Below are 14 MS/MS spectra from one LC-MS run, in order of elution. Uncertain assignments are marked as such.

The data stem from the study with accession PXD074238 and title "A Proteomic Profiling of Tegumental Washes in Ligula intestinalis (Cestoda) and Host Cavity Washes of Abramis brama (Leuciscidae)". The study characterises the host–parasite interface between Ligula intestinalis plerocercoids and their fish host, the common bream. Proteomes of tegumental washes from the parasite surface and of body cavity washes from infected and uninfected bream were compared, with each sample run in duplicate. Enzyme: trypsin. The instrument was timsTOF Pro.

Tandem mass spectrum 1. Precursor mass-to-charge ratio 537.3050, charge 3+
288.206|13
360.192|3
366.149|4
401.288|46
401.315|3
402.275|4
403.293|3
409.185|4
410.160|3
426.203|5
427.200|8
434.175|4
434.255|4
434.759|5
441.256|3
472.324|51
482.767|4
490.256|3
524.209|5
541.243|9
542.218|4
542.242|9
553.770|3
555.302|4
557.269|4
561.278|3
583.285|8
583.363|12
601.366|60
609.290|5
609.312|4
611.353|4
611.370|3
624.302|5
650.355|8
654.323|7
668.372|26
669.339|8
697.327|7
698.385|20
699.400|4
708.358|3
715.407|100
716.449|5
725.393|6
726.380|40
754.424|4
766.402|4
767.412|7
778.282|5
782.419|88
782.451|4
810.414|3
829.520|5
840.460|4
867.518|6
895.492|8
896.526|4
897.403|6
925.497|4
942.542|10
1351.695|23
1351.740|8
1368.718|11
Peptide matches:
1. IKPNGGTNINEALLR (99%)
Fragment ions: y2 (288.21), y3 (401.29), y4 (472.32), b11-NH3(2+) (561.28), y5-H2O (583.36), y5 (601.37), b7-H2O (650.36), b7 (668.37), y6-NH3 (698.39), y6 (715.41), a8 (754.42), b8 (782.42), b9 (895.49), y8-NH3 (925.50), y8 (942.54), y13-NH3 (1351.70), y13 (1368.72)

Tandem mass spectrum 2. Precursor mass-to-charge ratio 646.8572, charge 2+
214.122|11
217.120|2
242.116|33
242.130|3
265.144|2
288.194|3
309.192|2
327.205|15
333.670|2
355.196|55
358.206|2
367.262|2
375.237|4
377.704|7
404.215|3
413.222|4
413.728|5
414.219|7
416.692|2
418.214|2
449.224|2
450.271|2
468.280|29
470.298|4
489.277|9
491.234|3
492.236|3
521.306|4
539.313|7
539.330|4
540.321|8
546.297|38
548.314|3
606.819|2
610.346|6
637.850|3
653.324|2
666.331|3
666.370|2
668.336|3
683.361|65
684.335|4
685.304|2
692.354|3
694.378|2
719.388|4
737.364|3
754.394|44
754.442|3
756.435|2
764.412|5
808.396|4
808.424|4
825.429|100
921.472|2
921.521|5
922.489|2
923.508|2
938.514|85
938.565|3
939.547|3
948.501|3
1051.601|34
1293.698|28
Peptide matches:
1. [Formyl]-NVIIAAHGNSLR (85%)
Fragment ions: a2 (214.12), b2 (242.12), a3 (327.21), y6-NH3(2+) (333.67), b3 (355.20), y3-NH3 (358.21), y3 (375.24), y7(2+) (377.70), y8-H2O(2+) (404.22), y8(2+) (413.22), b4-H2O (450.27), b4 (468.28), y4 (489.28), b5-H2O (521.31), b5 (539.31), y5 (546.30), b6 (610.35), p-H2O(2+) (637.85), y6-NH3 (666.33), y6 (683.36), y7-NH3 (737.36), y7 (754.39), y8-NH3 (808.40), y8 (825.43), y9-NH3 (921.47), y9 (938.51), y10 (1051.60)

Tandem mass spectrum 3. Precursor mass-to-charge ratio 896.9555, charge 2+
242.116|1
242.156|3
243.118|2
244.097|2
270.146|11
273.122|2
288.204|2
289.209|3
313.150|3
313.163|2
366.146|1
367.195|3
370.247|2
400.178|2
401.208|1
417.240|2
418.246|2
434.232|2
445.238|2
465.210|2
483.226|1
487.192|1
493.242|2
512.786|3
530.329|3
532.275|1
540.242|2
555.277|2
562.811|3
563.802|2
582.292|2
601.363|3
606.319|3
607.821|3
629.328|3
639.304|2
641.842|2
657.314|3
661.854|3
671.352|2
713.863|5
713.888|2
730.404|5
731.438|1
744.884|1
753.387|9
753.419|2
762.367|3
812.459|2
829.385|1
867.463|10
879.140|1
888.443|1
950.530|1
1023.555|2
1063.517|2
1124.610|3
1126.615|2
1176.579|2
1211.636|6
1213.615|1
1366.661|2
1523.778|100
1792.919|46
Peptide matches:
1. [Formyl]-AAVPSGASTGVHEALELR (85%)
Fragment ions: b3 (270.15), y2 (288.20), int. PSGA (313.15), b4 (367.20), y3 (417.24), b6-H2O (493.24), y4 (530.33), y10(2+) (562.81), b7 (582.29), y5 (601.36), y11(2+) (606.32), y12(2+) (641.84), y14(2+) (713.86), y6 (730.40), y15-H2O(2+) (753.39), y7 (867.46), p-NH3(2+) (888.44), y9 (1023.56), b12 (1063.52), y10 (1124.61), y11 (1211.64), y15 (1523.78), p (1792.92)

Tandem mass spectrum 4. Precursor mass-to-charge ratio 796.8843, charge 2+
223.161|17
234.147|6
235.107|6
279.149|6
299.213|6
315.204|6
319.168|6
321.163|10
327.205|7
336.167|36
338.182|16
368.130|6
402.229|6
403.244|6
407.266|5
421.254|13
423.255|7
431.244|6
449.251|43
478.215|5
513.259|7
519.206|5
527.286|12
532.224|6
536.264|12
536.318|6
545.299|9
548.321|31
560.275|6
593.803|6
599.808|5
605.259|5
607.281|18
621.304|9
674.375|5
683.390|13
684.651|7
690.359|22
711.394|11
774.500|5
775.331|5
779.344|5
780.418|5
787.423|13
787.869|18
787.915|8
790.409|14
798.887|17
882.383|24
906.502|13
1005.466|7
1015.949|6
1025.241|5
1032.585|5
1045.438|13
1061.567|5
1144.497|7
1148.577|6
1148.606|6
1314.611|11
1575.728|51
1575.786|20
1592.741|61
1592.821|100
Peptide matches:
1. [Formyl]-HIGLVYSGMGPDYR (85%)
Fragment ions: b2 (279.15), b3 (336.17), y2 (338.18), a4 (421.25), b4-H2O (431.24), b4 (449.25), b5 (548.32), y5 (607.28), a6 (683.39), b6 (711.39), b7-H2O (780.42), p-H2O(2+) (787.87), y8 (882.38), y9 (1045.44), y10 (1144.50), y12 (1314.61)

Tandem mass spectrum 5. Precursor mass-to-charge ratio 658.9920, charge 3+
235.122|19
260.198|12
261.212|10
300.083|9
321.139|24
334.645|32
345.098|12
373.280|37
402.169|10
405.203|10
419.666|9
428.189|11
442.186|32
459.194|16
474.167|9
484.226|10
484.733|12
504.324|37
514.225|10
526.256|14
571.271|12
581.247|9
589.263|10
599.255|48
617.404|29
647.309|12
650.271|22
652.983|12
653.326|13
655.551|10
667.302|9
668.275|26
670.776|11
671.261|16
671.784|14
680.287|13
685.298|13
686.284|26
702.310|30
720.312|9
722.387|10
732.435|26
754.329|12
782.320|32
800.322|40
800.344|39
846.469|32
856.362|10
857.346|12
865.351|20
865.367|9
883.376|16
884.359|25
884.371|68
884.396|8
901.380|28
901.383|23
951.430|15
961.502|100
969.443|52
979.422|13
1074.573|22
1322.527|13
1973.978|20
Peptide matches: unknown

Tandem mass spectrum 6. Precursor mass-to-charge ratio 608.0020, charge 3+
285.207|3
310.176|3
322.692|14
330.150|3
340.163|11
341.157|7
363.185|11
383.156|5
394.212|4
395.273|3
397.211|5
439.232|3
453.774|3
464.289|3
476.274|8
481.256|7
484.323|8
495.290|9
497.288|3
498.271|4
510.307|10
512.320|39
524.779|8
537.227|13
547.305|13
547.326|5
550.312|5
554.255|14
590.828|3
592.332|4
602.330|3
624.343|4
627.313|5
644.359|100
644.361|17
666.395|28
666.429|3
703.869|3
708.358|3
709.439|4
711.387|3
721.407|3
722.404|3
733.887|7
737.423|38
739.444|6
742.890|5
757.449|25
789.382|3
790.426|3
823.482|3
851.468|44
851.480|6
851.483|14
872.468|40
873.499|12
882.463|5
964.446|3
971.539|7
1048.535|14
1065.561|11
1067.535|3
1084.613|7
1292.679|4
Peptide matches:
1. KGVNLPGANVDLPAVSE[Methyl]K (60%)
Fragment ions: int. PGAN (340.16), int. PGANV (439.23), y4 (476.27), a5 (484.32), b5-NH3 (495.29), b5 (512.32), b11-NH3(2+) (524.78), y5 (547.31), int. PGANVD (554.26), p-NH3(3+) (602.33), y6 (644.36), b7 (666.40), y14-NH3(2+) (703.87), b8 (737.42), y7-H2O (739.44), y7 (757.45), a9 (823.48), b9 (851.47), y8 (872.47), y9 (971.54), b11-NH3 (1048.54), b11 (1065.56), y13-H2O (1292.68)

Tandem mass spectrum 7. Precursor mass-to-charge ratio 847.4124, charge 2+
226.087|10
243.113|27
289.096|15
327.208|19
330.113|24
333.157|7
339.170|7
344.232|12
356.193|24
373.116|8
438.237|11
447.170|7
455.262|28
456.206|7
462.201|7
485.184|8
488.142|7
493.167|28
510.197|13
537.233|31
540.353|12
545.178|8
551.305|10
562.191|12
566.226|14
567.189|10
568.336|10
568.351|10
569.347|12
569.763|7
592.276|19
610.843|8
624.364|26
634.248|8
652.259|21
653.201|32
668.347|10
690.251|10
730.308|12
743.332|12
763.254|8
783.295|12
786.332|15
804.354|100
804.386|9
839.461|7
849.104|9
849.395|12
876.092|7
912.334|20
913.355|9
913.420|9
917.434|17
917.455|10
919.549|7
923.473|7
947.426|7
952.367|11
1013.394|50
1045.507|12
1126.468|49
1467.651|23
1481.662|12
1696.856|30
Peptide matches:
1. VINQILTEMDGMS[Formyl]SK (45%)
2. VINQILTEMDGMSS[Formyl]K (45%)
Fragment ions (best match): b3 (327.21), int. INQ (356.19), b4-NH3 (438.24), b4 (455.26), y4-H2O (462.20), y5 (537.23), a5 (540.35), b5 (568.35), y6-H2O (634.25), y6 (652.26), y7 (783.30), y8 (912.33), y9 (1013.39), y10 (1126.47), y13 (1481.66)

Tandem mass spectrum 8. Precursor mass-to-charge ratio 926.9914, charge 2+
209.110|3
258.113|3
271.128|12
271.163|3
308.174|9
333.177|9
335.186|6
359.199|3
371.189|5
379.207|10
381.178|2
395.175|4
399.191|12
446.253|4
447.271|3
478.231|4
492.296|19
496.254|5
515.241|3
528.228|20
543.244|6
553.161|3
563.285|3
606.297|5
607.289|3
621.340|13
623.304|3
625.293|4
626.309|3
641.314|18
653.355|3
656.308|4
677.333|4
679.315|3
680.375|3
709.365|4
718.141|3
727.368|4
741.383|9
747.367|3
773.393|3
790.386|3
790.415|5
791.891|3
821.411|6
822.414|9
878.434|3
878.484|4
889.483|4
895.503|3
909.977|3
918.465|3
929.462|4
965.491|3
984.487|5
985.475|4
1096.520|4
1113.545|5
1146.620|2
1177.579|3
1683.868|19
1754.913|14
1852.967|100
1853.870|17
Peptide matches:
1. VAHALENGLGVIAC[Carbamidomethyl]IGEK with an M+2 precursor (65%)
2. VAHALEN[Deamidated]GLGVIAC[Carbamidomethyl]IGEK with an M+1 precursor (30%)
Fragment ions (best match): b3 (308.17), y3 (333.18), b4 (379.21), y4 (446.25), b5 (492.30), y5 (606.30), b6 (621.34), y6 (677.33), y7-NH3 (773.39), y7 (790.42), y8 (889.48), y9-NH3 (929.46)

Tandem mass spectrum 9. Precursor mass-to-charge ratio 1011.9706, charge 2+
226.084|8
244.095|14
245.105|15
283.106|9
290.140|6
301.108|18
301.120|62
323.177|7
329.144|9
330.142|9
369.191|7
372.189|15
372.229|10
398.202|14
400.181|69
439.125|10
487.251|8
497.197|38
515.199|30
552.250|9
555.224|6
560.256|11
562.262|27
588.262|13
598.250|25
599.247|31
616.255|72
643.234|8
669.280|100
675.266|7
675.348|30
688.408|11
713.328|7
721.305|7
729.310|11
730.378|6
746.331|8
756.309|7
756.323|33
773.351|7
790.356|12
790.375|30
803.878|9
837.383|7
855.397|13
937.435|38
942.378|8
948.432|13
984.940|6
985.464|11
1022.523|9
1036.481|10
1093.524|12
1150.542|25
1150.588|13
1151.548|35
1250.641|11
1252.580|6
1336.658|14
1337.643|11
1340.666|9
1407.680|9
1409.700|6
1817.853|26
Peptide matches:
1. [Formyl]-GTGGVDTASVGGVFDISNADR (90%)
Fragment ions: b3-H2O (226.08), b3 (244.10), b4-H2O (283.11), y2 (290.14), b4 (301.12), int. GGVD (329.14), a5 (372.19), b5 (400.18), b6-H2O (497.20), y5 (562.26), a7 (588.26), b7-H2O (598.25), b7 (616.26), b8-H2O (669.28), y6 (675.35), b9-H2O (756.31), y7-NH3 (773.35), y7 (790.38), y16-NH3(2+) (803.88), b10-H2O (855.40), y8 (937.44), y10 (1093.52), y11 (1150.54), y11+i (1151.55), y13 (1336.66), y14 (1407.68)

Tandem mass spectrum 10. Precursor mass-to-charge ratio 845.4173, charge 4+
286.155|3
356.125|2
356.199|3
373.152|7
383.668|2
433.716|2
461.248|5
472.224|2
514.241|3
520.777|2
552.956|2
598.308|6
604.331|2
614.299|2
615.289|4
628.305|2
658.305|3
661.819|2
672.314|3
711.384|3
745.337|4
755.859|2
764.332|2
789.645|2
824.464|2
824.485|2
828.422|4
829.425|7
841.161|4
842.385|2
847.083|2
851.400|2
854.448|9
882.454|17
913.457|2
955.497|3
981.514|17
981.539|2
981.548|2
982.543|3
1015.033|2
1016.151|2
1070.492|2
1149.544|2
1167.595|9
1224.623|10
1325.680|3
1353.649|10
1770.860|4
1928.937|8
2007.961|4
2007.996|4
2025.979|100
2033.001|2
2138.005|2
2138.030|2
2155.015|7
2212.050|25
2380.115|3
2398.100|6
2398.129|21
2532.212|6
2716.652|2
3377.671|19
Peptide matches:
1. VNYHTGPIVWGEPGTN[Deamidated]GQHAFYQLIHQGTR (95%)
Fragment ions: int. VW (286.16), y6(2+) (356.20), int. WGE (373.15), y4 (461.25), b4 (514.24), y5 (598.31), b5 (615.29), b6 (672.31), y6 (711.38), y7 (824.46), y14(2+) (828.42), p-NH3(4+) (841.16), a8 (854.45), b8 (882.45), b9 (981.51), b27(3+) (1016.15), b10 (1167.60), b11 (1224.62), b12 (1353.65), y15 (1770.86), y17 (1928.94), y18-H2O (2007.96), y18 (2025.98), y19-NH3 (2138.01), y19 (2155.02), y20 (2212.05), y21-H2O (2380.12), y21 (2398.13)

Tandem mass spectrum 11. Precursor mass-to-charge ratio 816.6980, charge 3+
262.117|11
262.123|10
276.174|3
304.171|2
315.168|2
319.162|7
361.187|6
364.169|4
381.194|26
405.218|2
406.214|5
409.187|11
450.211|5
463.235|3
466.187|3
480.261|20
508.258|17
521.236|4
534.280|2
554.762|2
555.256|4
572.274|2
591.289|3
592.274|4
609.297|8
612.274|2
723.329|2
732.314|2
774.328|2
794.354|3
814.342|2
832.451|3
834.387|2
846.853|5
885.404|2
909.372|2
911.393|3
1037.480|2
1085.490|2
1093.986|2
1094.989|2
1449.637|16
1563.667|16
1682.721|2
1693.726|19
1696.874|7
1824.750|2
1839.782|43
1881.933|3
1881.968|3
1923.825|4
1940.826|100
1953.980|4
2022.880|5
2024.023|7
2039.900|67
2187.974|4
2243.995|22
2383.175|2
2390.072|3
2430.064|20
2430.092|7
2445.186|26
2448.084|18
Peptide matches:
1. GFGFVTFENPEDAKDAMAAMN[Deamidated]GK (95%)
Fragment ions: b3 (262.12), int. DAK (315.17), y3 (319.16), a4 (381.19), b4 (409.19), a5 (480.26), b5 (508.26), y5 (521.24), y11(2+) (554.76), b6-H2O (591.29), y6 (592.27), b6 (609.30), y12(2+) (612.27), y7 (723.33), y8 (794.35), y16(2+) (846.85), b8 (885.40), y9 (909.37), y17-H2O(2+) (911.39), y10 (1037.48), y20-NH3(2+) (1085.49), y20(2+) (1093.99), y14 (1449.64), y15 (1563.67), y17 (1839.78), y18-NH3 (1923.83), y18 (1940.83), y19-NH3 (2022.88), y19 (2039.90), y21 (2244.00), p (2448.08)

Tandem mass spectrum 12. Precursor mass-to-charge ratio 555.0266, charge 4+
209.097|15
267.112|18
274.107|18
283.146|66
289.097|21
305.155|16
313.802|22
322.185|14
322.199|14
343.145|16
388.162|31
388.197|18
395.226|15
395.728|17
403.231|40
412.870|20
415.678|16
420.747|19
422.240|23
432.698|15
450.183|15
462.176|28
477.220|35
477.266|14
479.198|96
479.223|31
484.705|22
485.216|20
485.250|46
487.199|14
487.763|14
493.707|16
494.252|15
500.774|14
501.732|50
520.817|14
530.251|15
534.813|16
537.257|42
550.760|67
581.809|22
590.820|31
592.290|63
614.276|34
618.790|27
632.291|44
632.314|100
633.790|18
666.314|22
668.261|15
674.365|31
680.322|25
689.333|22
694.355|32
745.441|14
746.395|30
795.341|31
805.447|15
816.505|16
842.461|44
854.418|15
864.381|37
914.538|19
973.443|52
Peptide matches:
1. EHKPSIIFIDEIDSLC[Carbamidomethyl]GSR with an M+1 precursor (65%)
Fragment ions: b2 (267.11), b7(2+) (403.23), y4-NH3 (462.18), y4 (479.20), b10-H2O(2+) (581.81), b10(2+) (590.82), y5 (592.29), b6-H2O (674.37), b7 (805.45), y15-NH3(2+) (854.42)

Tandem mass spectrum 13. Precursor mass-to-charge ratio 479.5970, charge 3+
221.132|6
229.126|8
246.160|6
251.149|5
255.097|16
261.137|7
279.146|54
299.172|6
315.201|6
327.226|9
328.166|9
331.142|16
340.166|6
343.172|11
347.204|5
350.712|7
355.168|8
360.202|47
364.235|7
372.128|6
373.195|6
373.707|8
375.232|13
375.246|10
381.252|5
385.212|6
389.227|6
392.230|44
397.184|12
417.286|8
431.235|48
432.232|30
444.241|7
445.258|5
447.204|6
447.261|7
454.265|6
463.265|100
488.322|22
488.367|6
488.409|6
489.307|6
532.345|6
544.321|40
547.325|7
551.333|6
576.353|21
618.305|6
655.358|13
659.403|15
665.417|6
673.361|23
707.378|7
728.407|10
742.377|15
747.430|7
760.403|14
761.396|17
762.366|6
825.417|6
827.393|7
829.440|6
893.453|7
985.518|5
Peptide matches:
1. [Formyl]-HLLALTSELANAR (85%)
Fragment ions: y2-NH3 (229.13), y2 (246.16), a2 (251.15), b2-H2O (261.14), b2 (279.15), int. LAN (299.17), y3-NH3 (343.17), y3 (360.20), a3 (364.24), b7-H2O(2+) (373.71), b3 (392.23), y4 (431.24), b4-H2O (445.26), b4 (463.27), y5 (544.32), b5 (576.35), y6-H2O (655.36), y6 (673.36), y7-H2O (742.38), y7 (760.40)

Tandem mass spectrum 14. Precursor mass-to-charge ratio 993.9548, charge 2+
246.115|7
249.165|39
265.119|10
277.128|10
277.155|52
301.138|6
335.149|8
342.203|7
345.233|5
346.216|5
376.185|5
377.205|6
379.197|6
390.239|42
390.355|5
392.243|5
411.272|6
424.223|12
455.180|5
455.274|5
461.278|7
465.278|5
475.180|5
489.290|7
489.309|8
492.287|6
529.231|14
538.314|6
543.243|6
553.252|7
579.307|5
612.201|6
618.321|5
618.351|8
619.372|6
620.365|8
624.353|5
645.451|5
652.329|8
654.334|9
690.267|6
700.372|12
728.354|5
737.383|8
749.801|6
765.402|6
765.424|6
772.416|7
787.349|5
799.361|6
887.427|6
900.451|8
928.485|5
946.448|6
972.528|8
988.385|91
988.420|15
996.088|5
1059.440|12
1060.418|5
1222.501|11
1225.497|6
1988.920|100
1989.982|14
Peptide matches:
1. YLLVEFYAP[Oxidation]WC[Carbamidomethyl]GHC[Carbamidomethyl]R (45%)
2. YLLVEFYAPW[Oxidation]C[Carbamidomethyl]GHC[Carbamidomethyl]R (30%)
Fragment ions (best match): a2 (249.17), b2 (277.16), y2 (335.15), int. LVE (342.20), int. VEF (376.19), b3 (390.24), y3-NH3 (455.18), b4 (489.31), y4 (529.23), b5 (618.35), y11(2+) (749.80), b6 (765.42), b7 (928.49), y7 (988.39), y8 (1059.44), y9 (1222.50)